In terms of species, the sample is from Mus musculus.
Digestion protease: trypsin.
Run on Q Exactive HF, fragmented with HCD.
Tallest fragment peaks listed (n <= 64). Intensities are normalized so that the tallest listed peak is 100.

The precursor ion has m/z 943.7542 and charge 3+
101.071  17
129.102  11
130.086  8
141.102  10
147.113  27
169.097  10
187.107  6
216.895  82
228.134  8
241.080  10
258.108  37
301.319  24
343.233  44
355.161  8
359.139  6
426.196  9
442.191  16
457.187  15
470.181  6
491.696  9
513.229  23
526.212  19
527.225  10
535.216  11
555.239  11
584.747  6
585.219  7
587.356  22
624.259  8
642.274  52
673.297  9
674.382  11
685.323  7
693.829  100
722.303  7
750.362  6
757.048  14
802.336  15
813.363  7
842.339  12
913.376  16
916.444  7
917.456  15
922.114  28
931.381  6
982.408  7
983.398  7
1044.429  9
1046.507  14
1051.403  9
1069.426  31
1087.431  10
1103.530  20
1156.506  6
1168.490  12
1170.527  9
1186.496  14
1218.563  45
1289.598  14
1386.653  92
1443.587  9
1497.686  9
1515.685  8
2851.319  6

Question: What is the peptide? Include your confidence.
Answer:
* SPQEAEPCASSVQEPAN(deam)GEDQSPFPVK [99%]

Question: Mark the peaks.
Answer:
mz,ion
101.071,immonium Q
129.102,y1-H2O
130.086,y1-NH3
141.102,int(PA-CO)
147.113,y1
169.097,int(PA)
187.107,int(SV)
228.134,int(VQ)
258.108,int(QE)
343.233,y3
355.161,int(PQE)
359.139,int(PCAS)
426.196,int(PQEA)
442.191,b4
513.229,b5
555.239,int(PQEAE)
587.356,y5
624.259,b6-H2O
642.274,b6
674.382,y6
685.323,y13-NH3^2
693.829,y13^2
722.303,b7-NH3
813.363,y15-H2O^2
842.339,b8
913.376,b9
917.456,y8
982.408,b10-H2O
1046.507,y9
1069.426,b11-H2O
1087.431,b11
1103.530,y10
1168.490,b12-H2O
1186.496,b12
1218.563,y11
1289.598,y12
1386.653,y13
1443.587,b14
1497.686,y14-H2O
1515.685,y14

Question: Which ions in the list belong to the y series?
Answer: y1, y3, y5, y6, y8, y9, y10, y11, y12, y13 and y14.